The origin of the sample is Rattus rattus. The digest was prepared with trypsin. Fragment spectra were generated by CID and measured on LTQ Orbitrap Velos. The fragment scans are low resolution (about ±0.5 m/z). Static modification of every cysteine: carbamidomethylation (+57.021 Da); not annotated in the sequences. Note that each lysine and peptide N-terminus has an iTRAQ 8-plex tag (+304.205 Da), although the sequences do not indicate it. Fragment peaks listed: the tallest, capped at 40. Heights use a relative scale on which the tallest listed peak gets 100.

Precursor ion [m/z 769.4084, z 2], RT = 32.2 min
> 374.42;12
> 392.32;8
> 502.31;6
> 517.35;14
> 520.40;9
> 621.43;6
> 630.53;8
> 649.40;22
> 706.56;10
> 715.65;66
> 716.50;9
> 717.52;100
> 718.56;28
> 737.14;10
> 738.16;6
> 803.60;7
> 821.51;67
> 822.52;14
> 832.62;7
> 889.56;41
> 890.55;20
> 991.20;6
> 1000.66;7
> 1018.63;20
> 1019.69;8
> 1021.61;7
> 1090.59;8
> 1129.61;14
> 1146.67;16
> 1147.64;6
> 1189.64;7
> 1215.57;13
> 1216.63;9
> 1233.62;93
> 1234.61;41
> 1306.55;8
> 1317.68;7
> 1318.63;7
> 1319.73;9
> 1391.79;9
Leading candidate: SQEGDSISVVGR - 0.99
Calculated monoisotopic mass: 1536.8051 Da
Error: -1.8 ppm
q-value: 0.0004
From protein: Carboxypeptidase D (Cpd, Q9JHW1)
Residues: 614-625
Neutral mass: 1536.802 Da
Peak annotations: 717.52: y7; 821.51: b5; 889.56: y9; 718.56: y7 isotope; 649.40: b3; 1018.63: y10; 1146.67: y11; 1129.61: y11-NH3; 517.35: y5; 822.52: b5 isotope; 706.56: b4; 520.40: b2; 1019.69: y10 isotope; 1090.59: b8-H2O; 392.32: b1; 630.53: y6; 1000.66: y10-H2O; 1189.64: b9-H2O; 832.62: y8; 1021.61: b7; 803.60: b5-H2O; 1147.64: y11 isotope; 502.31: b2-H2O; 621.43: a3